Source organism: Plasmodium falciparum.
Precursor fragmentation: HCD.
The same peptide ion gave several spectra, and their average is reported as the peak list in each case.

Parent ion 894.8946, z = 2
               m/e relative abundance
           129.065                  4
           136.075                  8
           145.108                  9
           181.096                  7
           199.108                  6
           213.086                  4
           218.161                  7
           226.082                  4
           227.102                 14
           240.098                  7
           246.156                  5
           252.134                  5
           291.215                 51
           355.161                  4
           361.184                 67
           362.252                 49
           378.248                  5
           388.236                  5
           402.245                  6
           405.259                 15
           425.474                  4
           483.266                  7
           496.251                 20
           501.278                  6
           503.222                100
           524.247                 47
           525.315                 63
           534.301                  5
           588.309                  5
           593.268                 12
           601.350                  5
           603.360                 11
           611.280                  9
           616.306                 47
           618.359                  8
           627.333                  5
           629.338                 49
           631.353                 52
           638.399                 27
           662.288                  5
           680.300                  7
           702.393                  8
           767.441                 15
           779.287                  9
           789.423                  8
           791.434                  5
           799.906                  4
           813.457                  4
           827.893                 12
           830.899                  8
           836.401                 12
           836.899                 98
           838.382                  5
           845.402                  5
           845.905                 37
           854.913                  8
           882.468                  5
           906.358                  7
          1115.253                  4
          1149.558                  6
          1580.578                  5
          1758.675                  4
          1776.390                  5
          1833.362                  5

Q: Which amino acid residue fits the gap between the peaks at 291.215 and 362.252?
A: Measured gap 71.037 versus residue mass 71.037: a match to alanine (A).

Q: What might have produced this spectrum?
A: [iTRAQ4plex]-TDYSS[Phospho]EDEIYAK[iTRAQ4plex], highly likely; alternatively [iTRAQ4plex]-TDYS[Phospho]SEDEIYAK[iTRAQ4plex], less likely
The peaks do not settle the modification site.

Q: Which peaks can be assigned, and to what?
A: 361.18 [b2] | 525.32 [y3] | 291.22 [y1] | 362.25 [y2] | 524.25 [b3] | 845.91 [parent-H3PO4++] | 638.40 [y4] | 496.25 [a3] | 767.44 [y5] | 593.27 [b4-H2O] | 145.11 [whole tag] | 611.28 [b4] | 136.08 [imm Y] | 218.16 [a1] | 680.30 [b5-H3PO4] | 246.16 [b1] | 882.47 [y6]

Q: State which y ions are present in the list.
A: y1, y2, y3, y4, y5 and y6.